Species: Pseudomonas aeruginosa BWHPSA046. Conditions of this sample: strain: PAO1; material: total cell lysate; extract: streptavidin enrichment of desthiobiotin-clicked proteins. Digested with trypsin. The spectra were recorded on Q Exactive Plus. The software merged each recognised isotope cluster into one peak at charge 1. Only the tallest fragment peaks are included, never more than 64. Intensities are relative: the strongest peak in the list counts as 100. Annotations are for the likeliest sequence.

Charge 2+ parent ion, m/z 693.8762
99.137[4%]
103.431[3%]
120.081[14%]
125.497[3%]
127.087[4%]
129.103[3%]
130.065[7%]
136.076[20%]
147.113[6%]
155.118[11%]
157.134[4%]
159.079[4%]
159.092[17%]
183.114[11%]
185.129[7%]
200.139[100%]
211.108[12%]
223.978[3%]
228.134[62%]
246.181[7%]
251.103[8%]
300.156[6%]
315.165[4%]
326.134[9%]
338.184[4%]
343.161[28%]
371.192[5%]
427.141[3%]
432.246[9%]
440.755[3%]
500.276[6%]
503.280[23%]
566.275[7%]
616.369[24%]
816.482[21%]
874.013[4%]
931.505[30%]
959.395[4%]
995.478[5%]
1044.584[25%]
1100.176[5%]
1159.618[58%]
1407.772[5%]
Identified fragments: 147.113 [y1], 246.181 [y2], 432.246 [y3], 503.280 [y4], 616.369 [y5], 816.482 [y7], 931.505 [y8], 1044.584 [y9], 1159.618 [y10], 228.134 [b2], 343.161 [b3], 129.103 [y1-H2O], 211.108 [b2-NH3], 326.134 [b3-NH3], 200.139 [a2], 315.165 [a3], 157.134 [internal-IA-CO], 185.129 [internal-IA], 371.192 [internal-IAE(cam)]
Hits: {"NLDLDSIIAE(cam)VK": "90%"}
Molecular formula: C60H103N15O22
Theoretical neutral mass: 1385.7402 Da
Precursor error: -1.7 ppm
Share of listed intensity explained: 73%
Backbone bonds with an ion: 9 of 11
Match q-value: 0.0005
Precursor neutral mass: 1385.738 Da
Order not shown by the fragments: N1-L2, S6-I7